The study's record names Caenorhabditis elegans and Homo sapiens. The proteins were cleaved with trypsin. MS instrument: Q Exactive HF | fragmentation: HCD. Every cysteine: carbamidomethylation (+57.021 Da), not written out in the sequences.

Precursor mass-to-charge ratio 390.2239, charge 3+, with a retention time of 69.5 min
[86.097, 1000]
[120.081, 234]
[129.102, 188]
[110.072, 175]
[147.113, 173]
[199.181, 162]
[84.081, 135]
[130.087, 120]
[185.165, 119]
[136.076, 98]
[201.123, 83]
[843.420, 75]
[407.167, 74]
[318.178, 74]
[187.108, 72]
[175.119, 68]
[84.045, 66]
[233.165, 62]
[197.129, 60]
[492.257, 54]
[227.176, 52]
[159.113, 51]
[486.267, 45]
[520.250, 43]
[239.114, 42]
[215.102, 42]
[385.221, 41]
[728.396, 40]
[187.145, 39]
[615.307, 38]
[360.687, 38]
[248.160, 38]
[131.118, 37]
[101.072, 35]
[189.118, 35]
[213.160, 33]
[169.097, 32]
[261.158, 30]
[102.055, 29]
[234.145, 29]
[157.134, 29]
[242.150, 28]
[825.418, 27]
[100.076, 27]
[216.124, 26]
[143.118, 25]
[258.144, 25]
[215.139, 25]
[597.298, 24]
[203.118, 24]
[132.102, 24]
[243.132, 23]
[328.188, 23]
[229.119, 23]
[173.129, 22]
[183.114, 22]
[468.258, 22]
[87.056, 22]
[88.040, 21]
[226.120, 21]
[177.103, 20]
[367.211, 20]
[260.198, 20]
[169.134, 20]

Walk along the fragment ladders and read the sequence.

The neutral mass is 1167.650 Da for the 3+ precursor at m/z 390.2239.

y series from the C-terminal end, starting value H2O + H+ (19.018):
y1 147.113: +128.095 = K
y2 248.160: +101.047 = T
y3 385.221: +137.061 = H
y4 486.267: +101.046 = T
y5 615.307: +129.040 = E
y6 728.396: +113.089 = L/I
y7 843.420: +115.024 = D
Last y ion to MH+: 325.24 = unidentified residues

Sequence with mass gaps: [325.24 Da]DLETHTK. I and L are not distinguished.

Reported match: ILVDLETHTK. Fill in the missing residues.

325.24: ILV, 325.237 by calculation
The whole peptide comes to 1167.650 Da, against 1167.650 measured.

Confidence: confident
Annotated peaks:
147.113,y1 +K
248.160,y2 +T
385.221,y3 +H
486.267,y4 +T
615.307,y5 +E
728.396,y6 +L
843.420,y7 +D
227.176,b2 +IL
129.102,y1-H2O
130.087,y1-NH3
367.211,y3-H2O
468.258,y4-H2O
597.298,y5-H2O
825.418,y7-H2O
199.181,a2
185.165,int LV-CO
187.108,int VD-CO
201.123,int DL-CO
213.160,int LV
215.102,int VD
215.139,int LE-CO
229.119,int DL
239.114,int TH
243.132,int LE
328.188,int LVD
84.045,immonium E-H2O
84.081,immonium K-NH3
86.097,immonium L/I
88.040,immonium D
102.055,immonium E
110.072,immonium H